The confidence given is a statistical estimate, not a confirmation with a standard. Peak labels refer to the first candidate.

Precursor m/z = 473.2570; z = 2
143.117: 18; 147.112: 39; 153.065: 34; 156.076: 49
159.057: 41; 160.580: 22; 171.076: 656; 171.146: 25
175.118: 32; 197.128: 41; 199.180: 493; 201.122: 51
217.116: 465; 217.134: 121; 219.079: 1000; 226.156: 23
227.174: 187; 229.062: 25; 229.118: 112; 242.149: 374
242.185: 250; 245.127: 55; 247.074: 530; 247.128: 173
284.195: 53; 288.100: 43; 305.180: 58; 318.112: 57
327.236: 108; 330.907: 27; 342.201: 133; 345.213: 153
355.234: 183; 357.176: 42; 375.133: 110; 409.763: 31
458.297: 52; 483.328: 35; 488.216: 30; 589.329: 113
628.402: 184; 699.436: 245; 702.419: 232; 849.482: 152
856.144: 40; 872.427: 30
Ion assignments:
  217.116 y2 +PT
  345.213 y3 +K
  458.297 y4 +L
  628.402 y6 +GL
  699.436 y7 +A
  247.074 b2 +DM
  318.112 b3 +A
  375.133 b4 +G
  488.216 b5 +L
  229.062 b2-H2O
  219.079 a2
  199.180 int. LL-CO
  226.156 int. KP
  227.174 int. LL
  242.149 int. AGL
  242.185 int. LK
  284.195 int. GLL
  355.234 int. AGLL
Candidates: {"DMAGLLKPT": "very strong"}
Molecular formula: C41H72N10O13S | Monoisotopic mass: 944.5001 Da | Precursor error: -0.7 ppm | Bond coverage: 6 of 8 | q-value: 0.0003 | Protein: Pyruvate carboxylase, mitochondrial (PC, P11498) | Protein positions: 742-750 | Observed mass: 944.499 Da | Residues the ladder does not order: D1-M2, P8-T9

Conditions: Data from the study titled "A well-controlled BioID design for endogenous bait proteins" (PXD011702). Species sampled: Homo sapiens. Conditions of this sample: strain: HCT116; material: cells; treatment: doxorubicin and biotin; dose: doxorubicin 1 µM; biotin 50 µM; time: 24 h; medium: McCoy's 5A with dialyzed FBS; extract: streptavidin enrichment of biotinylated proteins. Digestion was done with trypsin. The instrument used was Q Exactive. Charge deconvolution was applied to those fragments whose charge was readable.